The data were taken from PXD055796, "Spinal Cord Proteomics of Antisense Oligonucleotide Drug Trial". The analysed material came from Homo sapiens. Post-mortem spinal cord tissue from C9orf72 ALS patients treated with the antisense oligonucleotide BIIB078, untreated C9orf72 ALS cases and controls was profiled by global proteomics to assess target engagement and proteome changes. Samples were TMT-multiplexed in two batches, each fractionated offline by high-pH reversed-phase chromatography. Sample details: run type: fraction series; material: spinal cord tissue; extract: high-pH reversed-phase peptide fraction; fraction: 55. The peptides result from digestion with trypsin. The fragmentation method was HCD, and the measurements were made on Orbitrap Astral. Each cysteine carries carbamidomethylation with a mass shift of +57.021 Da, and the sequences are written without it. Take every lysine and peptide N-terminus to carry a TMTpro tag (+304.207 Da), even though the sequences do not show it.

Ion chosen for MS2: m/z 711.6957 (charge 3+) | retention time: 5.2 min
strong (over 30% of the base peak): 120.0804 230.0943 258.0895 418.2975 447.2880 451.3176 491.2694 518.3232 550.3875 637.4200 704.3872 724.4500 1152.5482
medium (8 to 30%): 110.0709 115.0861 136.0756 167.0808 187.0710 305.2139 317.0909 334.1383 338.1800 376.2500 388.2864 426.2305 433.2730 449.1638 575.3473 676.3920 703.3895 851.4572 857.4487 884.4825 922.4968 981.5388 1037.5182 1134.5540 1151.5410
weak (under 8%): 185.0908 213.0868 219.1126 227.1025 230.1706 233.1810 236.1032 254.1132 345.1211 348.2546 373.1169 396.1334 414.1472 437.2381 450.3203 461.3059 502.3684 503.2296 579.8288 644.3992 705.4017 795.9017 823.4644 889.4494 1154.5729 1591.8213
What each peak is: y1 451.3176 | y2 550.3875 | y3 637.4200 | y4 724.4500 | y5 884.4825 | y6 981.5388 | y6^2+ 491.2694 | b1 376.2500 | b2 447.2880 | b3 518.3232 | b4 575.3473 | b5 704.3872 | b6 851.4572 | b7 922.4968 | b8 1037.5182 | b9 1152.5482 | a1 348.2546 | a5 676.3920 | a6 823.4644 | int. DP-28 185.0908 | int. GE 187.0710 | int. DP 213.0868 | int. FA 219.1126 | int. PC-28 230.0943 | int. PC 258.0895 | int. GEF 334.1383 | int. PCS 345.1211 | int. DPC 373.1169 | int. FADD 449.1638 | imm(F) 120.0804 | tag ion 305.2139
Peptide: AAAGEFADDPCSSVK, very high, 99%
Modified residues: only the fixed ones | Theoretical neutral mass: 2132.0705 Da | Mass error: -2.5 ppm | Intensity explained: 72% | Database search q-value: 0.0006 | From protein: Catenin alpha-1 (CTNNA1, P35221) | Residues: 106-120 | Organism: Homo sapiens